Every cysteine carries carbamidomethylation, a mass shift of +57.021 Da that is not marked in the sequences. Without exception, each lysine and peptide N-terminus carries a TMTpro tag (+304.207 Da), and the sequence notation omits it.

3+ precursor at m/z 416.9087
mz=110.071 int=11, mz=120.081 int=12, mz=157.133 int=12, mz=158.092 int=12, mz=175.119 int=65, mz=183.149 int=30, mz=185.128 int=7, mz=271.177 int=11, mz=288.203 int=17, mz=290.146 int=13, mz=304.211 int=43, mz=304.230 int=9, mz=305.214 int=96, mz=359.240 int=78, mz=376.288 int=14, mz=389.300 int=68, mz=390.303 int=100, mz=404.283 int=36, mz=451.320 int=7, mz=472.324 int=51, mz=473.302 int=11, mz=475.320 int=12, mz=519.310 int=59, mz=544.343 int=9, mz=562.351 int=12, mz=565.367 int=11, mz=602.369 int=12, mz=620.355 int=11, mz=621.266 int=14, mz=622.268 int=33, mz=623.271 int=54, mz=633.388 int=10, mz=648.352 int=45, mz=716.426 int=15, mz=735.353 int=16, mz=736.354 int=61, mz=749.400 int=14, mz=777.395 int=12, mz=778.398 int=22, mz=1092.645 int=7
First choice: VDEEIALR - 0.99
Bonds covered: 7 of 7
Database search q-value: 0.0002
Protein match: Serine/threonine-protein phosphatase 2B catalytic subunit beta isoform (Ppp3cb, P20651)
Neutral mass: 1247.704 Da
Order not shown by the fragments: none
Annotation:
  158.092 y1-NH3
  175.119 y1
  271.177 y2-NH3
  288.203 y2
  305.214 tag ion
  359.240 y3
  376.288 a1
  404.283 b1
  472.324 y4
  519.310 b2
  620.355 a3
  648.352 b3
  749.400 a4
  777.395 b4

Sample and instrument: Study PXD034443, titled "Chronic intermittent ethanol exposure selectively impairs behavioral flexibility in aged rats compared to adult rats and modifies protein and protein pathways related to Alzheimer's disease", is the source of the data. Derived from Rattus norvegicus. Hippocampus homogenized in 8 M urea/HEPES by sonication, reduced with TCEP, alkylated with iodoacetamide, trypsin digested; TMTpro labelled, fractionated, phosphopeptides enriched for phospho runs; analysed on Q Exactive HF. Recorded for this sample: material: hippocampus; time: aged (70 weeks old at start); tmt mix: ethanol gavage and water gavage rats; fraction: 11. The protease used was trypsin. Run on Q Exactive HF.